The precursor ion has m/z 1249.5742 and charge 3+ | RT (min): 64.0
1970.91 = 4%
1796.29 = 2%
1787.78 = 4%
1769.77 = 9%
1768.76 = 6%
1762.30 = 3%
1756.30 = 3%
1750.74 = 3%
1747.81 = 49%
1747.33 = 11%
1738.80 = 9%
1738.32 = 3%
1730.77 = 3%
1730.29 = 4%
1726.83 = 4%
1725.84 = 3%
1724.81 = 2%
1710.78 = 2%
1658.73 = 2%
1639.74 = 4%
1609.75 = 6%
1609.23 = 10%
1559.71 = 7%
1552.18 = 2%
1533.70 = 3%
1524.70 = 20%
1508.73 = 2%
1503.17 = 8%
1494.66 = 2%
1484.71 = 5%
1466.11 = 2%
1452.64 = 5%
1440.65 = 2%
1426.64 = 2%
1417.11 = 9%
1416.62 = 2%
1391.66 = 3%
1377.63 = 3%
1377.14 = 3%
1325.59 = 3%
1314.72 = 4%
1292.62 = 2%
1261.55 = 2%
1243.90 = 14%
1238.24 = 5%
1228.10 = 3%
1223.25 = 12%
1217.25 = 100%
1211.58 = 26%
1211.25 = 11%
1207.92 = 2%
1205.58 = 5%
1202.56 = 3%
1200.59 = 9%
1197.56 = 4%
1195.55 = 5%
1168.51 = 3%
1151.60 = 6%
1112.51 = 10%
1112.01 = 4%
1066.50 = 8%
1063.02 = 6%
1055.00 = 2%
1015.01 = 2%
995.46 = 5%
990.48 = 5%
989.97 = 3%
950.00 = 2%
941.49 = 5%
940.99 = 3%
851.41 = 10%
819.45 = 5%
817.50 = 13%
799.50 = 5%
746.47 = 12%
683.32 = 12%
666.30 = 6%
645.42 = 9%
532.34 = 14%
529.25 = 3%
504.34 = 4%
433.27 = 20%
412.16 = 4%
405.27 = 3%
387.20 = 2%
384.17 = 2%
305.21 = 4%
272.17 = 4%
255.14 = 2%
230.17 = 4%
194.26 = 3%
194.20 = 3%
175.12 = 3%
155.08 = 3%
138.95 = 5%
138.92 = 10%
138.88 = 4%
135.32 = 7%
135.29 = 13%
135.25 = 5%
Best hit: [TMTpro]-QVLTAPGSAGQPRS[Phospho]EDEDSLEEAGSPAPGPC[Carbamidomethyl]PR
Probability: 0.80
Other candidates: [TMTpro]-QVLTAPGS[Phospho]AGQPRSEDEDSLEEAGSPAPGPC[Carbamidomethyl]PR 0.15
Same sequence; the site is what is uncertain.
Species: Homo sapiens
Annotated peaks, assuming the first:
1524.70: y15
433.27: b1
1243.90: p-NH3³⁺
532.34: b2
817.50: b5
683.32: y6
746.47: b4
851.41: y8
1112.51: b18²⁺+i
645.42: b3
1769.77: y17+i
1066.50: y11
1063.02: b18-H3PO4²⁺
666.30: y6-NH3
1768.76: y17
941.49: b16-H3PO4²⁺+i
1195.55: y12
990.48: b16²⁺+i
995.46: y10
799.50: b5-H2O
412.16: int. PGPC[Carbamidomethyl]
1112.01: b18²⁺
504.34: a2
1314.72: b11
272.17: y2
305.21: tag ion
405.27: a1
940.99: b16-H3PO4²⁺
175.12: y1
989.97: b16²⁺
529.25: y4
255.14: y2-NH3
1416.62: y28-H3PO4²⁺

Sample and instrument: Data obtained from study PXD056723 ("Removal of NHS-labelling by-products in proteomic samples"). Organisms in this study: Homo sapiens and Bos taurus. Protease used: trypsin. Fragmentation: HCD; instrument: Orbitrap Ascend.